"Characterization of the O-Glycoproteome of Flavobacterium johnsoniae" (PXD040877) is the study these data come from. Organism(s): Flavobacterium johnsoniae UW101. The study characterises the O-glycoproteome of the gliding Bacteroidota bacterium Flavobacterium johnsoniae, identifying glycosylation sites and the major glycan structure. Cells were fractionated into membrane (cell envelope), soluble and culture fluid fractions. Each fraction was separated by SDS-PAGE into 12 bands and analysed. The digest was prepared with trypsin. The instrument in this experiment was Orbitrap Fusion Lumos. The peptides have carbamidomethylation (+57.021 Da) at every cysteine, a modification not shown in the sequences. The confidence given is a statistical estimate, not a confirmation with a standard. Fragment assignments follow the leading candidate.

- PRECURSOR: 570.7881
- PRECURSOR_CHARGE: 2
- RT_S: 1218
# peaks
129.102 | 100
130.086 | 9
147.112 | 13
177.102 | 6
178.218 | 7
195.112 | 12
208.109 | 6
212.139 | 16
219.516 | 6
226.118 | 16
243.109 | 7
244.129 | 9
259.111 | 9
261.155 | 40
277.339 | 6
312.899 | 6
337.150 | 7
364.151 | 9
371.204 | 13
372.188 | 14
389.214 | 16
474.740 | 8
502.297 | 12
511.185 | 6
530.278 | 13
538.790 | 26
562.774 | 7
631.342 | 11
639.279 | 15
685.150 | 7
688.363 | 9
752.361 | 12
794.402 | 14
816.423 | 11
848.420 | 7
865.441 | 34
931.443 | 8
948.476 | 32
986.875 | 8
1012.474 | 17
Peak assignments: 129.10 (y1-H2O), 261.16 (y2), 865.44 (y7), 948.48 (y8-CH4SO), 538.79 (precursor-CH4SO^2+), 1012.47 (y8), 212.14 (b2-CH4SO), 389.21 (y3), 639.28 (b5), 372.19 (y3-NH3), 794.40 (y6), 147.11 (y1), 371.20 (y3-H2O), 752.36 (b6), 502.30 (y4), 816.42 (b7-CH4SO), 631.34 (y5), 130.09 (y1-NH3), 364.15 (int. AYE), 688.36 (b6-CH4SO), 244.13 (y2-NH3), 259.11 (b2-NH3), 848.42 (y7-NH3), 511.19 (int. M(+15.99)AYE)
Best match: KM(+15.99)AYEIQNK (prob. 0.99)
Calculated mass: 1139.5645 Da; Explained intensity: 78%; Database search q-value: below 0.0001; Species: Flavobacterium johnsoniae; Neutral mass: 1139.562 Da; Stretches of unproven order: none